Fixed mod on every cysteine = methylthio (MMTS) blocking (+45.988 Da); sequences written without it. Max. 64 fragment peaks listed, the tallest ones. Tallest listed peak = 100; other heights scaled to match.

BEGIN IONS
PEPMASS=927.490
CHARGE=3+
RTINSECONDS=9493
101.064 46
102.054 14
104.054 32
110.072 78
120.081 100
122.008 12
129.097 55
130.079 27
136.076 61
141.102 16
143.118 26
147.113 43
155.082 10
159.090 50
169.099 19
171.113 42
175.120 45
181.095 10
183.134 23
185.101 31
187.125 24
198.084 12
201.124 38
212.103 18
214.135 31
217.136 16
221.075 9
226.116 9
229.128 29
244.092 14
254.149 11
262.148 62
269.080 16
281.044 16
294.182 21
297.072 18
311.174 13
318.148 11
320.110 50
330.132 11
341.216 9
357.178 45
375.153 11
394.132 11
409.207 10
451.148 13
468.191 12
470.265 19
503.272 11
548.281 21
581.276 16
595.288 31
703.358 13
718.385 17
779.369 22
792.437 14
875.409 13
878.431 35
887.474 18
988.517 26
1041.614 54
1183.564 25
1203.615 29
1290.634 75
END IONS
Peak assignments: 175.120 y1 | 226.116 y3++ | 548.281 y4 | 718.385 y6 | 1041.614 y9 | 792.437 y13++ | 357.178 b3 | 470.265 b4 | 201.124 a2 | 244.092 internal-AGD | 102.054 imm E | 110.072 imm H | 120.081 imm F | 136.076 imm Y
Interpretation: VEQLIAGDGSLNHEYLPILGLPEFR [fairly high, 90%]
Molecular formula: C127H198N32O38 | Calculated mass: 2779.4545 Da | Share of listed intensity explained: 31% | Backbone bonds with an ion: 8 of 24 | Stretches of unproven order: V1-Q3, I5-N12, H13-L16, P17-L19, G20-L21, E23-F24

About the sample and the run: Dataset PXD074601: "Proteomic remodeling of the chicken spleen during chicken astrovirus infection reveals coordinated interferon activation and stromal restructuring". The sample comes from Gallus gallus. The sample: strain: specific-pathogen-free White Leghorn; material: spleen; time: 4 days post-infection. Digestion was done with trypsin. Acquisition instrument: Q Exactive.